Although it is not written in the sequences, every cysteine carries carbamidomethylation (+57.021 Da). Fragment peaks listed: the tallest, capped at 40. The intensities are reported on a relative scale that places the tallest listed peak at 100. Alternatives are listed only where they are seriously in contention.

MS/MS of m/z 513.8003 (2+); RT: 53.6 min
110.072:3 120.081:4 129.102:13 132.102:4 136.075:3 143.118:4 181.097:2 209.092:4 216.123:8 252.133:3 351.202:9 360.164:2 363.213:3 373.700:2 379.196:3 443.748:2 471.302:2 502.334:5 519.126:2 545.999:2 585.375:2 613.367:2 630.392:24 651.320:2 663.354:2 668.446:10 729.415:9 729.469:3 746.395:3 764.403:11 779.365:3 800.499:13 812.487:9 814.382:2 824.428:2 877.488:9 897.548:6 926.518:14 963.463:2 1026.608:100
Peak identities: 132.102 [y1 +L], 502.334 [y4 +RTL], 630.392 [y5 +Q], 800.499 [y7 +AV], 897.548 [y8 +P], 613.367 [y5-NH3], 209.092 [b2-H2O], 379.196 [b4-H2O], 663.354 [b6-H2O], 764.403 [b7-H2O], 877.488 [b8-H2O]
Matches:
1) EPAVQRTLL - confident, 99%
Molecular formula: C45H79N13O14 | Monoisotopic mass: 1025.5869 Da | Precursor mass error: -0.9 ppm | Bond coverage: 5 of 8 | Source protein: CD99 antigen (CD99, P14209) | Position in protein: 175-183 | Order taken from the database: A3-V4, R6-L8

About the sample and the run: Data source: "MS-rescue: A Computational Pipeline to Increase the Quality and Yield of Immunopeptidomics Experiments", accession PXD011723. The material is from Homo sapiens. Digestion enzyme: none used. The measurements were made on Orbitrap Fusion Lumos.